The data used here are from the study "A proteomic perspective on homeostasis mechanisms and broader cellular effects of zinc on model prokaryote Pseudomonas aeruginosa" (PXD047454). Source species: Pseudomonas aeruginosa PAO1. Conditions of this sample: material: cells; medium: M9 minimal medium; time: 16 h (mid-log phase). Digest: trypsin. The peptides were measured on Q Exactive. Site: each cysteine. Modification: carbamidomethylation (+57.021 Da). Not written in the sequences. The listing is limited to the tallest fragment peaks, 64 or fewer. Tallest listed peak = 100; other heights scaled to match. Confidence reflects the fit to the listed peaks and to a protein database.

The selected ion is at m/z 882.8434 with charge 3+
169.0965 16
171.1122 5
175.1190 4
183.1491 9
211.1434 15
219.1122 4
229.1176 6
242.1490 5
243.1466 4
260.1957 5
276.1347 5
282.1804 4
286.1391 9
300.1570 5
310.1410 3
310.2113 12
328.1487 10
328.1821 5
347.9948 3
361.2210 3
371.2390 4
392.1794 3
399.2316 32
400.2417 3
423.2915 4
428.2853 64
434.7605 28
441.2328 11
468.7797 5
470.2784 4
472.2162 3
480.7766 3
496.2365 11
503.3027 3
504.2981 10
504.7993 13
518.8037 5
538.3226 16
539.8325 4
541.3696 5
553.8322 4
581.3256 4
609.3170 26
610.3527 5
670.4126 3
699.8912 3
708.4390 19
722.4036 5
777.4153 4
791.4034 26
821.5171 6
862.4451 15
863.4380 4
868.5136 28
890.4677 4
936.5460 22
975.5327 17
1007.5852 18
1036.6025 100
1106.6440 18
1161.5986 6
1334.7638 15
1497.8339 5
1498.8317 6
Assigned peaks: y2 260.1957, y4 428.2853, y5 541.3696, y6 670.4126, y8 868.5136, y8(2+) 434.7605, y9(2+) 470.2784, y10 1036.6025, y10(2+) 518.8037, b2 243.1466, b4 399.2316, b7 708.4390, b8 821.5171, b9 936.5460, b9(2+) 468.7797, b10 1007.5852, b10(2+) 504.2981, b11 1106.6440, b11(2+) 553.8322, b13 1334.7638, b14 1497.8339, a4 371.2390, internal PA 169.0965, internal AV 171.1122, internal PL-CO 183.1491, internal PL 211.1434, internal LD 229.1176, internal LPA 282.1804, internal DAV 286.1391, internal LDA 300.1570, internal PTE-H2O 310.1410, internal VPL 310.2113, internal PTE 328.1487, internal IDY 392.1794, internal PTEI 441.2328, internal PAPTE 496.2365, internal PLVLD 538.3226, b14 13C 1498.8317
Putative peptide: NKGVPLVLDAVIDYLPAPTEIPAIK 99%
Mods: none | Precursor mass error: +1.5 ppm | Matched intensity: 75% | Bonds covered: 16 of 24 | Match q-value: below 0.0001 | Taxon: Pseudomonas aeruginosa | Observed mass: 2645.508 Da